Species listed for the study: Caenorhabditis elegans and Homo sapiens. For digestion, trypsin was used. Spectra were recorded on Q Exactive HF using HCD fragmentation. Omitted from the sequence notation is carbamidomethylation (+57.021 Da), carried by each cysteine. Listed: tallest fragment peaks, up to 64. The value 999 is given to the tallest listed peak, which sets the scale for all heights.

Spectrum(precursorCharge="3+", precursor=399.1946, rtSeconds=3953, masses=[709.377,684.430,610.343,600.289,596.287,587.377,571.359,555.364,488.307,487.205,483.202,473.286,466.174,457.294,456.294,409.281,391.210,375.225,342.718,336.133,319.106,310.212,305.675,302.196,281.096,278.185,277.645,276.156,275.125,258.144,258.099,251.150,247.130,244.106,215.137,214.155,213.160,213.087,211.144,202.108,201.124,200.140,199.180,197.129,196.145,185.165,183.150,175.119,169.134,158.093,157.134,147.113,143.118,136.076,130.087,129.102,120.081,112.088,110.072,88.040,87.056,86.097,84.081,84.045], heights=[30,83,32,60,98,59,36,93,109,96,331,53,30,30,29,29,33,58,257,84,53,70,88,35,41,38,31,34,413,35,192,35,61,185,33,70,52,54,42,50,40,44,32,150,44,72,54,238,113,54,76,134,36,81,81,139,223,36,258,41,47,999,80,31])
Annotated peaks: 336.133 y2+ +CR[Deamidated]; 483.202 y3+ +F; 596.287 y4+ +I; 709.377 y5+ +L; 275.125 b2+ +HH; 487.205 b4+ +PD; 244.106 b4++; 600.289 b5+ +L; 158.093 y1-H2O+; 319.106 y2-NH3+; 466.174 y3-NH3+; 247.130 a2+; 213.087 int(PD); 86.097 imm(L/I); 88.040 imm(D); 110.072 imm(H); 120.081 imm(F)
Sequence: HHPDLIFCR[Deamidated] [very weak]